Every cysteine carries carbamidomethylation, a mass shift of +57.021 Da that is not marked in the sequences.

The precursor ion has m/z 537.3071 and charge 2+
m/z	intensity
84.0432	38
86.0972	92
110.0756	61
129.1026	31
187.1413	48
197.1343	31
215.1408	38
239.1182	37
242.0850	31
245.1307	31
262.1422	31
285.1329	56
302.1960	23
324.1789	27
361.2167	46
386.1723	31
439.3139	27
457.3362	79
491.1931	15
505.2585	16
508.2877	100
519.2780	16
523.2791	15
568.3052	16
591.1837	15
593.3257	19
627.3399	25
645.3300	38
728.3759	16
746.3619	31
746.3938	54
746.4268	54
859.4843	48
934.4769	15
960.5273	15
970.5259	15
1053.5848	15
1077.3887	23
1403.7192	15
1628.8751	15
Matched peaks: 361.2167 is y3 +VSR, 508.2877 is y4 +F, 746.3938 is y6 +TH, 859.4843 is y7 +I, 960.5273 is y8 +T, 215.1408 is b2 +LT, 627.3399 is y5-H2O, 728.3759 is y6-H2O, 187.1413 is a2, 86.0972 is immonium L/I
Best match: LTITHFVSR
How sure: secure
Monoisotopic mass: 1072.6029 Da
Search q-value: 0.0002
Protein's organism: Bacillus subtilis
Measured neutral mass: 1072.600 Da

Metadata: This one is from Bacillus subtilis. The sample: extract: phosphopeptide enrichment. Protease: trypsin. Tandem mass spectra were obtained on TripleTOF 5600.